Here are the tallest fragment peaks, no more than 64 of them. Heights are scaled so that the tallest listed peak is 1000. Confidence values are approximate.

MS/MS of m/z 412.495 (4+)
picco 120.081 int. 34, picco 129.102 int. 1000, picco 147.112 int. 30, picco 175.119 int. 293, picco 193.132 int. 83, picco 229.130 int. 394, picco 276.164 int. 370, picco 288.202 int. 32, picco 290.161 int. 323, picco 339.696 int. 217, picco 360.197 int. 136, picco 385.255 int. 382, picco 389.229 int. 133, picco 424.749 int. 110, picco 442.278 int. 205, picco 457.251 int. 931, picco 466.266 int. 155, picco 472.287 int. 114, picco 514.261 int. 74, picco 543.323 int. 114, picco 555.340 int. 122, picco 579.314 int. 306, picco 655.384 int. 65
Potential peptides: {"RVWHVVATLKPGQR": "very high, 99%"}
PTMs: none
Formula: C75H123N25O17
Backbone bonds with an ion: 7 of 13
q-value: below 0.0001
Protein's organism: Pseudomonas putida
Measured neutral mass: 1645.951 Da
Peak assignments: 457.251 (y4), 229.130 (y4++), 290.161 (b4++), 579.314 (b4), 175.119 (y1), 339.696 (b5++), 466.266 (b8-H2O++), 360.197 (y3), 389.229 (b6++), 424.749 (b7++), 120.081 (b2-NH3++)

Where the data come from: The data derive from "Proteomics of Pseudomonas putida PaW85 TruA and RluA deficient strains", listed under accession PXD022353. Source species: Pseudomonas putida KT2440. The sample: strain: PaW85 (KT2440 isogenic); material: whole cells; genotype: rluA deletion; medium: M9 glucose + casamino acids; time: mid-log phase. The protease used was trypsin. Mass spectrometer used: LTQ Orbitrap XL.